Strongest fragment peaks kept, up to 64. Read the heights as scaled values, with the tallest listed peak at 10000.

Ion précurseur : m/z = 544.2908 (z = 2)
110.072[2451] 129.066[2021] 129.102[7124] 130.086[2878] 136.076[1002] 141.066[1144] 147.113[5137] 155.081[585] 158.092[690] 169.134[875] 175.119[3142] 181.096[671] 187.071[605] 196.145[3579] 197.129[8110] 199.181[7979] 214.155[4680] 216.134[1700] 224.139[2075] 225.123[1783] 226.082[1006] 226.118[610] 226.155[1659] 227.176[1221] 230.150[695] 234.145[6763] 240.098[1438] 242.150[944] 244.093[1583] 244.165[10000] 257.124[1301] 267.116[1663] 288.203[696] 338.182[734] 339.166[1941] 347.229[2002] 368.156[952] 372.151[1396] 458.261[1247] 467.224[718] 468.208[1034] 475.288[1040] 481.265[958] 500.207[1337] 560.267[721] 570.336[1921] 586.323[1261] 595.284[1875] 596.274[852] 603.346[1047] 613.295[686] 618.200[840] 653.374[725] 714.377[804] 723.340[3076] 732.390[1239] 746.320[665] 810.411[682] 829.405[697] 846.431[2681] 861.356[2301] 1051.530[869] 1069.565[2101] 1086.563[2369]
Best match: QLNEQQISK, almost certain, 99%
Modifications: none; Calculated mass: 1086.5669 Da; Mass error: +0.1 ppm; Share of listed intensity explained: 46%; Bonds covered: 7 of 8; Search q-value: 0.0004; Neutral mass: 1086.567 Da; Order not shown by the fragments: Q1-L2
Matched peaks:
mz,ion
129.10,y1-H2O
130.09,y1-NH3
147.11,y1
214.16,a2
216.13,y2-H2O
224.14,b2-H2O
225.12,b2-NH3
234.15,y2
242.15,b2
338.18,b3-H2O
339.17,b3-NH3
347.23,y3
372.15,internal-NEQ
458.26,y4-NH3
467.22,b4-H2O
468.21,b4-NH3
475.29,y4
500.21,internal-NEQQ
586.32,y5-NH3
595.28,b5-H2O
596.27,b5-NH3
603.35,y5
613.30,b5
714.38,y6-H2O
723.34,b6-H2O
732.39,y6
829.41,y7-NH3
846.43,y7

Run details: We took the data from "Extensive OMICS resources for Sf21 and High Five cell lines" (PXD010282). The study covers Spodoptera frugiperda and Trichoplusia ni. Sample details: strain: Sf21; material: cells; extract: tryptic peptides, high pH reversed-phase prefractionated; method: MaxQuant Andromeda peak list, HCD FTMS. The sample was digested using trypsin. These are deconvoluted peaks, so an ion of higher charge, the precursor included, can appear at its 1+ m/z.